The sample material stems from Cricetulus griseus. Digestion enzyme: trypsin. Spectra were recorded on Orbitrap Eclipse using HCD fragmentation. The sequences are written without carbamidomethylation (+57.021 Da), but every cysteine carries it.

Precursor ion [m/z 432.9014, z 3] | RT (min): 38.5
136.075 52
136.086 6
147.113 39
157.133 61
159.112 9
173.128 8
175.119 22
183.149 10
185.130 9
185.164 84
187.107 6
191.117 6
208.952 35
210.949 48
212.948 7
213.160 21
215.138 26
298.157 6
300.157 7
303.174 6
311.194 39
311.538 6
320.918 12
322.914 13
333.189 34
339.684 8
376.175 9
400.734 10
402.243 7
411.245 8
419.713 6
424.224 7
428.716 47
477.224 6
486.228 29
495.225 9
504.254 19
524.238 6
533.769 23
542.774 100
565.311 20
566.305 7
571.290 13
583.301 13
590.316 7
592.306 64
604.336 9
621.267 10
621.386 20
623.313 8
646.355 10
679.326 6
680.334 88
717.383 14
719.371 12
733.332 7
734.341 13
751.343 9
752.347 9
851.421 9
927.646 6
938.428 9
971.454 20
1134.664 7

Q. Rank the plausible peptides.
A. IVLDHEKEWK
Confidence: secure

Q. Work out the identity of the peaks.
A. y8^2+ at 542.774 | a2 at 185.164 | y9^2+ at 592.306 | y6^2+ at 428.716 | y1 at 147.113 | y2 at 333.189 | y7^2+ at 486.228 | y8-H2O^2+ at 533.769 | b2 at 213.160 | y7 at 971.454 | y9-H2O^2+ at 583.301 | y5 at 719.371 | y7-H2O^2+ at 477.224 | y6-H2O^2+ at 419.713

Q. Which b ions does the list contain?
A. b2.

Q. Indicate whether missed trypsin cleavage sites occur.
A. The count is 1, after K7.